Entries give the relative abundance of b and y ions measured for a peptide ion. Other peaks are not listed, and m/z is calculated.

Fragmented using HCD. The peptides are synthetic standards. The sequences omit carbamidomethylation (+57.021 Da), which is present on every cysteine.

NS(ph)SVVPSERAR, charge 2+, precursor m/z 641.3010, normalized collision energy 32
175.12 / 32% y1
246.16 / 4% y2
358.20 / 56% y6^2+
402.26 / 12% y3
407.73 / 24% y7^2+
457.26 / 10% y8^2+
468.15 / 5% b4
500.78 / 41% y9^2+
715.38 / 100% y6
814.45 / 22% y7

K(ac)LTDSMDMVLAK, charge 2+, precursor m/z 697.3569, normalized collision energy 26
147.11 / 5% y1
218.15 / 9% y2
284.20 / 40% b2
331.23 / 11% y3
385.24 / 16% b3
430.30 / 3% y4
500.27 / 6% b4
532.24 / 2% b9^2+
561.34 / 5% y5
587.30 / 2% b5
676.37 / 6% y6
807.41 / 7% y7
833.37 / 2% b7
894.44 / 15% y8
964.41 / 4% b8
1009.47 / 22% y9
1063.48 / 3% b9
1110.52 / 100% y10
1223.60 / 12% y11

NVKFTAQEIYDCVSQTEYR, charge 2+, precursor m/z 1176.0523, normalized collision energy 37
175.12 / 34% y1
214.12 / 35% b2
338.18 / 61% y2
467.22 / 9% y3
489.28 / 35% b4
568.27 / 11% y4
590.33 / 12% b5
696.33 / 8% y5
783.36 / 35% y6
882.43 / 15% y7
1042.46 / 100% y8
1157.49 / 33% y9
1320.55 / 56% y10
1433.64 / 48% y11
1562.68 / 24% y12
1690.74 / 13% y13
1761.77 / 18% y14
1862.82 / 19% y15

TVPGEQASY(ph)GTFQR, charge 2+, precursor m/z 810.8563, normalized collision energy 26
201.12 / 1% b2
710.80 / 100% y12^2+
938.38 / 2% y7
1009.41 / 2% y8
1420.59 / 3% y12

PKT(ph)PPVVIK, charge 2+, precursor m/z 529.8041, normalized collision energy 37
147.11 / 51% y1
226.15 / 68% b2
260.20 / 24% y2
326.72 / 2% y6^2+
350.68 / 6% b6^2+
359.27 / 8% y3
400.21 / 2% b7^2+
407.17 / 6% b3
555.39 / 16% y5
652.44 / 100% y6
700.34 / 8% b6
799.41 / 6% b7

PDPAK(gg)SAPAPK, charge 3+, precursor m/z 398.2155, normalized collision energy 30
147.11 / 8% y1
206.63 / 14% y4^2+
213.09 / 42% b2
244.17 / 100% y2
310.14 / 6% b3
312.16 / 4% b5^2+
315.20 / 11% y3
355.68 / 3% b6^2+
381.18 / 18% b4
391.20 / 1% b7^2+
406.73 / 2% y7^2+
412.26 / 59% y4
442.25 / 1% y8^2+
483.29 / 9% y5
490.78 / 5% y9^2+
570.32 / 22% y6
623.31 / 4% b5
710.35 / 4% b6
781.38 / 2% b7
812.46 / 2% y7
883.50 / 1% y8

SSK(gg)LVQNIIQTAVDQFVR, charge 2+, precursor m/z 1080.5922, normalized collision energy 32
175.12 / 10% y1
417.21 / 39% b3
530.29 / 30% b4
549.31 / 46% y4
629.36 / 28% b5
664.34 / 27% y5
763.41 / 14% y6
834.45 / 41% y7
935.49 / 37% y8
984.55 / 14% b8
1063.55 / 58% y9
1097.63 / 12% b9
1176.64 / 100% y10
1289.72 / 34% y11
1403.76 / 65% y12
1531.82 / 87% y13
1630.89 / 42% y14
1743.98 / 19% y15